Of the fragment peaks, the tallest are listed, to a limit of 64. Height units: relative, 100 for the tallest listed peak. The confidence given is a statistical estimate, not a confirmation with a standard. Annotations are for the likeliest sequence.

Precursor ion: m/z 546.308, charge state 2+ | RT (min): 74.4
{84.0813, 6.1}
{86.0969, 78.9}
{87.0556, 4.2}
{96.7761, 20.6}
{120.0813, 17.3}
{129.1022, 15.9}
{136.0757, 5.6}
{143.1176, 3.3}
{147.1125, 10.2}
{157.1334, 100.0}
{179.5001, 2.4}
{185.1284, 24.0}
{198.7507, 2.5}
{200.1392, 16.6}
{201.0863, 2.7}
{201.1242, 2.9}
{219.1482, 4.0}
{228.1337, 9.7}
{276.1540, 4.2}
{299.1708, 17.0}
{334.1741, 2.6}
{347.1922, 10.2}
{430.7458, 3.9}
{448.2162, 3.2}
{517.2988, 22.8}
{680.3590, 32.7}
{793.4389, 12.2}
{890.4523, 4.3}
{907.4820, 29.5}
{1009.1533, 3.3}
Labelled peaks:
157.1334,a2
86.0969,imm(L/I)
680.3590,y6
907.4820,y8
185.1284,b2
517.2988,y5
299.1708,b3
200.1392,internal IN-CO
129.1022,y1-H2O
793.4389,y7
347.1922,y3
147.1125,y1
228.1337,internal IN
84.0813,imm(K-NH3)
136.0757,imm(Y)
890.4523,y8-NH3
87.0556,imm(N)
276.1540,y2
448.2162,internal NLYG
201.0863,internal AE
334.1741,internal LYG
Top hit: AINLYGLAEK
Certainty: high
Monoisotopic mass: 1090.6023 Da
Bonds covered: 7 of 9
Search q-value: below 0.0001
Source protein: Regulatory protein RapK (rapK, O34930)
Location: 113-122
Neutral mass: 1090.601 Da
Residues the ladder does not order: A1-I2, G6-L7

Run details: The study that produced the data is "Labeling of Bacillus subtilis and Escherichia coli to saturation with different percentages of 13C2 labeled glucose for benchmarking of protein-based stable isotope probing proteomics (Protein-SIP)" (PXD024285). Organisms in this study: Escherichia coli and Bacillus subtilis subsp. subtilis 6051-HGW. Conditions of this sample: strain: ATCC 6051; material: cells; medium: Bacillus minimal medium with glucose; treatment: glucose-2-13C labeling; dose: 0% 13C2 glucose (natural abundance). The digest was prepared with trypsin. Instrument: Q Exactive Plus; fragmentation: HCD.